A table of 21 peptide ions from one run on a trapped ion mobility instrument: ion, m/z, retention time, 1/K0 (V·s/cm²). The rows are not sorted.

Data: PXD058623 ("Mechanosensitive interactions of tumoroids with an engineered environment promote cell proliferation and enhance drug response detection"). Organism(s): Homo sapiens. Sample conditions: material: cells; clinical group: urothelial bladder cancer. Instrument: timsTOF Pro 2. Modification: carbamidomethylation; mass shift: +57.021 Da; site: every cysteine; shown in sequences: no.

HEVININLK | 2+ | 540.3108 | 20.1 min | 0.850
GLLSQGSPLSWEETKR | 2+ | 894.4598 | 29.2 min | 1.116
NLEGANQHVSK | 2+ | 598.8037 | 6.4 min | 0.875
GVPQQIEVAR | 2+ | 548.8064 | 16.7 min | 0.834
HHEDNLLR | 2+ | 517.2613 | 8.0 min | 0.816
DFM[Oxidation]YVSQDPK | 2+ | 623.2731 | 17.5 min | 0.908
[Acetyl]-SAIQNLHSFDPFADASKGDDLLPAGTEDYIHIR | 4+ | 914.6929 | 39.8 min | 1.089
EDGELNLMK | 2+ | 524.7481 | 21.4 min | 0.822
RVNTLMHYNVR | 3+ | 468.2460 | 13.3 min | 0.783
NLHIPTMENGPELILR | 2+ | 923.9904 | 34.3 min | 1.081
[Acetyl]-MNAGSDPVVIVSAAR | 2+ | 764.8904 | 34.7 min | 1.076
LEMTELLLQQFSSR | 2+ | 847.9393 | 41.7 min | 1.045
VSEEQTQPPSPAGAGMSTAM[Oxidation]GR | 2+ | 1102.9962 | 15.1 min | 1.158
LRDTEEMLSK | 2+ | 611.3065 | 12.2 min | 0.888
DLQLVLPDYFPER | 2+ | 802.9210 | 40.9 min | 1.006
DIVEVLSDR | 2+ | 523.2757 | 30.3 min | 0.830
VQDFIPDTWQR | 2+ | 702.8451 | 31.4 min | 0.931
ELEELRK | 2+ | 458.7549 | 8.4 min | 0.768
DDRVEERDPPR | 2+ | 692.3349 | 6.5 min | 0.911
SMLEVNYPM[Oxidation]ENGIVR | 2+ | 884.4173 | 29.6 min | 1.052
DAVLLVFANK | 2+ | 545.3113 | 35.7 min | 0.858